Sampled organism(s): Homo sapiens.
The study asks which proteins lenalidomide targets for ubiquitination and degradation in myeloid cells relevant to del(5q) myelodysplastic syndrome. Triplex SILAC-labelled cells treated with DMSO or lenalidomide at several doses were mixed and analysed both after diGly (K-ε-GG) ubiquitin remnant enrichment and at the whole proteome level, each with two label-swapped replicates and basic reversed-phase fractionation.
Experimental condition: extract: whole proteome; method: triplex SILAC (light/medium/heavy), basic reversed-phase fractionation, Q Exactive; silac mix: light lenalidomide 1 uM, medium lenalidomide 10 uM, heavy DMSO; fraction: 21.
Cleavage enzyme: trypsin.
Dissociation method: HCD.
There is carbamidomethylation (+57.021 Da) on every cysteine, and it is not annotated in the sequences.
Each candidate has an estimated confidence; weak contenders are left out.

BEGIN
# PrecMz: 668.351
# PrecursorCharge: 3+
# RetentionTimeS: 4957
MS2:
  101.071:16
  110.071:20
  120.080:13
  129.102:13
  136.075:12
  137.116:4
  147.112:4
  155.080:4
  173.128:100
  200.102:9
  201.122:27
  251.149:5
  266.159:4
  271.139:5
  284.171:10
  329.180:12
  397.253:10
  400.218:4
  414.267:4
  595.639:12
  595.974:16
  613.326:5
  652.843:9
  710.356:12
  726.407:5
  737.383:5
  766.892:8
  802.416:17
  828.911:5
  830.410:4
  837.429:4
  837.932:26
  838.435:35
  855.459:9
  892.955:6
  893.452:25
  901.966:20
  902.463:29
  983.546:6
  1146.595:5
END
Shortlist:
- SIQAALDSAYKELTDLHK (99%)
Formula: C88H143N23O30
From protein: TATA element modulatory factor (TMF1, P82094)
Position in protein: 655-672
Precursor neutral mass: 2002.031 Da
Fragment annotation: imm(Q) (101.07), imm(H) (110.07), y1-H2O (129.10), imm(Y) (136.08), y1 (147.11), a2 (173.13), int. QA (200.10), b2 (201.12), int. LH (251.15), y2-H2O (266.16), int. QAA (271.14), y2 (284.17), b3 (329.18), y3 (397.25), b4 (400.22), y5 (613.33), y11++ (652.84), y12++ (710.36), y6 (726.41), b14-H2O++ (737.38), y13++ (766.89), y14++ (802.42), y15++ (837.93), y7-NH3 (838.44), y7 (855.46), y16-H2O++ (892.96), y16-NH3++ (893.45), y16++ (901.97), y16++ M+1 (902.46), y8 (983.55)